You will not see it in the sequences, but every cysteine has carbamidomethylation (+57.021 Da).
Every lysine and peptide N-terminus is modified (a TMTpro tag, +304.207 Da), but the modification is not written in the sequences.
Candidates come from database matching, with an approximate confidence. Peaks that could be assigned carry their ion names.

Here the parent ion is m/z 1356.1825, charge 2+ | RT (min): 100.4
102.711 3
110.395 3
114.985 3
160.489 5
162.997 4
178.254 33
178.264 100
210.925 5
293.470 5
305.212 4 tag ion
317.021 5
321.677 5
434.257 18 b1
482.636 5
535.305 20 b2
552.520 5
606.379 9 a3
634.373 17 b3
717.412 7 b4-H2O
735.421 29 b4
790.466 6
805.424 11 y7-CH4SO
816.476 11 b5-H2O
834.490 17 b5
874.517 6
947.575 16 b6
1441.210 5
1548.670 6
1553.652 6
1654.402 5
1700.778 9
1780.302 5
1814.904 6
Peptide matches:
  ETVTVLPGASFFSSDESFAM(+15.99)IR, 0.90
Molecular formula: C115[13C]7H188N26[15N]2O39S
Matched intensity: 40%
Bonds covered: 6 of 21
Measured neutral mass: 2710.350 Da

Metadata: This one is from Mus musculus. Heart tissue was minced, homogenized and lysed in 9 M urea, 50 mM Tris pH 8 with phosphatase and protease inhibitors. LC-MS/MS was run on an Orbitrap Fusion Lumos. Conditions of this sample: material: heart. Digestion of the proteins employed trypsin. Instrument: Orbitrap Fusion Lumos (fragmentation by HCD).